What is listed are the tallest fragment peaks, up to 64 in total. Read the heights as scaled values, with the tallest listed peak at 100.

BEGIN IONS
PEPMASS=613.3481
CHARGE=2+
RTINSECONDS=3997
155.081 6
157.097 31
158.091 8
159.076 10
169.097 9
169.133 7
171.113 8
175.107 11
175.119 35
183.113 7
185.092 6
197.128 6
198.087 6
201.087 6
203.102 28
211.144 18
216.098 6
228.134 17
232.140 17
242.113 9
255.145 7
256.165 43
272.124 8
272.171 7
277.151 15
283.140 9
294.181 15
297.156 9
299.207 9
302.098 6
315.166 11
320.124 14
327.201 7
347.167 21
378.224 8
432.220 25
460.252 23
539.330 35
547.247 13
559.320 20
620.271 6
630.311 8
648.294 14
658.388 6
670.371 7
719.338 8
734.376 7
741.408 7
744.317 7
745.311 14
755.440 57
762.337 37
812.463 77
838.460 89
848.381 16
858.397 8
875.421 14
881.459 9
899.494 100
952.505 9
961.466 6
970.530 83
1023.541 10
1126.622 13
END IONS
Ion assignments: internal-GP = 155.08 | b2 = 157.10 | y1-17 = 158.09 | internal-AS = 159.08 | internal-PV-28 = 169.13 | internal-VA = 171.11 | y1 = 175.12 | internal-PV = 197.13 | internal-ASG-18 = 198.09 | internal-ASG = 216.10 | internal-GVA = 228.13 | internal-SGP = 242.11 | b3 = 256.17 | a4 = 299.21 | internal-GVAS = 315.17 | b4 = 327.20 | y3 = 347.17 | y7^2+ = 378.22 | y4 = 460.25 | y5 = 559.32 | y6 = 658.39 | y7 = 755.44 | y8 = 812.46 | y9 = 899.49 | y10 = 970.53 | y12 = 1126.62
Interpretation: VGVASGPVVIGDR (firm, 99%)
Mods: none
Chemical formula: C53H92N16O17
Monoisotopic mass: 1224.6826 Da
Mass error: -0.8 ppm
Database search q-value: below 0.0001
Protein's organism: Ruegeria pomeroyi
Precursor neutral mass: 1224.682 Da
Further peaks fit a co-eluting peptide: SMKGDTVEIINTDAEGR (3+, m/z 612.63): y2 = 232.14 | y4 = 432.22 | y5 = 547.25 | b6 = 620.27 | y6 = 648.29 | b7 = 719.34 | y7 = 762.34 | b8 = 848.38 | y8 = 875.42 | b9 = 961.47

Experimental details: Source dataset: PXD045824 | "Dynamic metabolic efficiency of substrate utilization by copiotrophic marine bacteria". The study covers Alteromonas macleodii and Ruegeria pomeroyi DSS-3. Sample details: strain: DSS-3; material: cells; medium: glucose + acetate. Digestion of the proteins employed trypsin. Acquired on Orbitrap Fusion.